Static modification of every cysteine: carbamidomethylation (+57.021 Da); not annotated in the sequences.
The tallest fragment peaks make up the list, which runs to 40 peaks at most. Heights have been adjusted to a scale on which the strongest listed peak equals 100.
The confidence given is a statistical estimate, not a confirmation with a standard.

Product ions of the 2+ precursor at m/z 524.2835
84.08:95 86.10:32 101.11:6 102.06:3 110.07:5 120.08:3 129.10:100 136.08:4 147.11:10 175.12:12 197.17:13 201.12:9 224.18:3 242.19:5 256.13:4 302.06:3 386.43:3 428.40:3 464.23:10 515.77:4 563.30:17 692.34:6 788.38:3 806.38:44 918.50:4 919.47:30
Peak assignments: y_1+ +R (175.12), y_4+ +MSA (464.23), y_5+ +V (563.30), y_6+ +E (692.34), y_7+ +N (806.38), y_8+ +L (919.47), b_2+ +KL (242.19), y_7-H2O+ (788.38), b_2-H2O+ (224.18), a_1+ (101.11), precursor-NH3++ (515.77), K-NH3 immonium (84.08), L/I immonium (86.10), E immonium (102.06)
Sequence: KLNEVMSAR (0.99)
Modifications: none
Chemical formula: C43H78N14O14S
Theoretical neutral mass: 1046.5543 Da
Precursor error: -1.7 ppm
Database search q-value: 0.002
Protein match: Eukaryotic translation initiation factor 3 subunit C (eif-3.C, O02328)
Residues whose order the peaks leave open: M6-A8

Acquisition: Material from Caenorhabditis elegans was analysed. Sample conditions: material: whole animals, neuronal proteins labelled by TurboID; genotype: pkc-1(nj3) loss of function; pan-neuronal TurboID; time: young adult; extract: streptavidin-enriched proteins, total peptides. Protease for the digest: trypsin. Spectra from Q Exactive HF, fragmentation method HCD.